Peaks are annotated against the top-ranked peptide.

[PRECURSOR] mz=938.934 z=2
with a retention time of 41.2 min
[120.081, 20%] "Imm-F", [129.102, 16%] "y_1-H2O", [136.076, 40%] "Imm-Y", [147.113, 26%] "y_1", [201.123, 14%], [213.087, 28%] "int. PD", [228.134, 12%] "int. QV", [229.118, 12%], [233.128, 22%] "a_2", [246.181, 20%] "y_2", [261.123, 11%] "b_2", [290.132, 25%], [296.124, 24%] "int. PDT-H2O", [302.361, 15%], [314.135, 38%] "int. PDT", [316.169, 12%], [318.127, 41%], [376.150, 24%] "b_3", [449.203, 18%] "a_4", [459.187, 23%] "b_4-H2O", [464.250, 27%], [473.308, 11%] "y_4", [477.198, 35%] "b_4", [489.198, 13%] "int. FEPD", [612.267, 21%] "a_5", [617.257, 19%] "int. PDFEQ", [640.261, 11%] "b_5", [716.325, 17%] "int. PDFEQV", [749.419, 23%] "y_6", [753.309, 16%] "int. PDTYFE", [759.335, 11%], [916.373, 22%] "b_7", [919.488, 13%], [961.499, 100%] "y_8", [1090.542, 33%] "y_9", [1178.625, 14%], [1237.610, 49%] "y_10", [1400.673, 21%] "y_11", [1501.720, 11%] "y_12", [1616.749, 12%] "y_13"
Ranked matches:
1. YPDTYFEPDFEQVVK, probability 99%
Modified residues: none
Molecular formula: C89H121N17O28
Calculated mass: 1875.8567 Da
Matched intensity: 80%
Bonds covered: 10 of 14
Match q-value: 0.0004
Order taken from the database: Y1-P2, P8-D9, F10-E11, Q12-V13

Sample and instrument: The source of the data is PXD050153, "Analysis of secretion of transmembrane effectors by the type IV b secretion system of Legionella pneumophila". Origin (species): Legionella pneumophila. Proteins were digested with trypsin. Spectra from Q Exactive, fragmentation method HCD.